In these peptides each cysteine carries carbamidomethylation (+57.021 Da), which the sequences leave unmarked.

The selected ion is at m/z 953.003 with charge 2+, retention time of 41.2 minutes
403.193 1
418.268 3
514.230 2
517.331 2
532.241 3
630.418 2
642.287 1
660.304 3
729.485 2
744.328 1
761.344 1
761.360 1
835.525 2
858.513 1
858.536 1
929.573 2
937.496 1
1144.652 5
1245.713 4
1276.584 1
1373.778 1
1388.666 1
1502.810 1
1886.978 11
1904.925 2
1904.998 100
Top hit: PSFAEQTNTAEVLVTGIK
How sure: 99%
Modifications: none; Matched intensity: 86%; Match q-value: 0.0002; Source protein: ATP synthase subunit beta (atpD, Q9A2V9); Peptide ends: one end was not made by the enzyme; Order not shown by the fragments: P1-A4, N8-T9, T15-K18
Annotation: y4+ (418.268); y5+ (517.331); y6+ (630.418); y7+ (729.485); y8+ (858.536); y9+ (929.573); y11+ (1144.652); y12+ (1245.713); y13+ (1373.778); y14+ (1502.810); b4+ (403.193); b5+ (532.241); b6+ (660.304); b7+ (761.344); b13+ (1388.666); b5-H2O+ (514.230); b6-H2O+ (642.287); b7-NH3+ (744.328); precursor+ (1904.998)

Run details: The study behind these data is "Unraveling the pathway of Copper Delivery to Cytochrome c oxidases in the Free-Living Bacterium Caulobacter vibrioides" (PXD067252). In terms of species, the sample is from Caulobacter vibrioides NA1000. The sample: strain: NA1000; material: whole cells. Digestion enzyme: trypsin. Data acquired on timsTOF Pro.